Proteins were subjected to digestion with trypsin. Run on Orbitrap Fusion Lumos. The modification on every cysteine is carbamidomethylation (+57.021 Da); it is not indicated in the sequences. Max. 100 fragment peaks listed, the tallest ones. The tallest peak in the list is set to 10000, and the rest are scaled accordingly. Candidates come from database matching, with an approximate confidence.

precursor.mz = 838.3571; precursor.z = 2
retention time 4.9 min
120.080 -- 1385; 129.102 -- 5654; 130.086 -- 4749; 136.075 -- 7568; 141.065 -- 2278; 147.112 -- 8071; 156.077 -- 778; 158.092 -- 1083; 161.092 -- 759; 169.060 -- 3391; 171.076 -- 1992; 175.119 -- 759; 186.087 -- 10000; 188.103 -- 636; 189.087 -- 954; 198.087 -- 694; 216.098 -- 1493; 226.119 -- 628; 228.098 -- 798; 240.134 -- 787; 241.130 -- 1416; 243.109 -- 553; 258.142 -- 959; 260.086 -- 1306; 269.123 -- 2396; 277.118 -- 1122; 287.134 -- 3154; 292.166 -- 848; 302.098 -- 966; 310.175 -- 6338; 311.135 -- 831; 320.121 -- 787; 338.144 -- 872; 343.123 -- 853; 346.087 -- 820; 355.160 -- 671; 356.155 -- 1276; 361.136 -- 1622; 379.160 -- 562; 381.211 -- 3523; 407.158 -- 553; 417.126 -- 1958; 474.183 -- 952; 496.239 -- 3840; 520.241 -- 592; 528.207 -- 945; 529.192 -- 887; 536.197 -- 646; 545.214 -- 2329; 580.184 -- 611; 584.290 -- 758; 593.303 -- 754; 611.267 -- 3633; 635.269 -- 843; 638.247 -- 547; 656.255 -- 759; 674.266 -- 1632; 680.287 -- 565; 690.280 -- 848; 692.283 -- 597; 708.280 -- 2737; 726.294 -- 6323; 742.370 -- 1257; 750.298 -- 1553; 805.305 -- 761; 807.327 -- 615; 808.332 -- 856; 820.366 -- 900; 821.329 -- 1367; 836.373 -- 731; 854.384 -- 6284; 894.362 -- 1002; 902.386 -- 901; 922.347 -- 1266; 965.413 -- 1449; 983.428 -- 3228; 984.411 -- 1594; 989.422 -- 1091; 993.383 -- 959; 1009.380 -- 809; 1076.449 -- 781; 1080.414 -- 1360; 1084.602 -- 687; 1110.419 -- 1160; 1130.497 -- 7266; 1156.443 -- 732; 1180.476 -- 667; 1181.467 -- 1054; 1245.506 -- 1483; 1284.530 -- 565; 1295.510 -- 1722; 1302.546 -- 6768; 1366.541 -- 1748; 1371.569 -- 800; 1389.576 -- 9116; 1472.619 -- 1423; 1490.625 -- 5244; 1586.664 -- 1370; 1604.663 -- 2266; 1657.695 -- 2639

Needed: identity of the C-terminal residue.
It is lysine (K).

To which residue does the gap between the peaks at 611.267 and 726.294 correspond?
Measured gap 115.027 versus residue mass 115.027: a match to aspartate (D).

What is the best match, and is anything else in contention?
#1 ANTSGDFEKDDDAYK, 99%

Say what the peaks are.
immonium F at 120.080 | y1-H2O at 129.102 | y1-NH3 at 130.086 | immonium Y at 136.075 | y1 at 147.112 | a2 at 158.092 | TS-CO internal at 161.092 | b2-NH3 at 169.060 | TS-H2O internal at 171.076 | b2 at 186.087 | NT-CO internal at 188.103 | TS internal at 189.087 | NT-H2O internal at 198.087 | NT internal at 216.098 | EK-H2O internal at 240.134 | EK internal at 258.142 | SGD internal at 260.086 | b3-H2O at 269.123 | FE internal at 277.118 | b3 at 287.134 | y2-H2O at 292.166 | DDA internal at 302.098 | y2 at 310.175 | GDF internal at 320.121 | DDD internal at 346.087 | b4-H2O at 356.155 | TSGD internal at 361.136 | y3 at 381.211 | SGDF internal at 407.158 | DDDA internal at 417.126 | KDDD internal at 474.183 | y4 at 496.239 | DFEK internal at 520.241 | b6-H2O at 528.207 | b6-NH3 at 529.192 | y5 at 611.267 | y6-H2O at 708.280 | y6 at 726.294 | b8-NH3 at 805.305 | y7-H2O at 836.373 | y7 at 854.384 | y8-H2O at 965.413 | y8 at 983.428 | y9 at 1130.497 | b11 at 1180.476 | y11-H2O at 1284.530 | b12 at 1295.510 | y11 at 1302.546 | b13 at 1366.541 | y12-H2O at 1371.569 | y12 at 1389.576 | y13-H2O at 1472.619 | y13 at 1490.625 | y14-H2O at 1586.664 | y14 at 1604.663
Another precursor seems to contribute: LPQEEEEGPGAGDESSCGTGGGTHR, 3+, precursor 838.69. Ions: y1 at 175.119 | y6 at 584.290 | y9 at 902.386 | y10 at 989.422 | y11 at 1076.449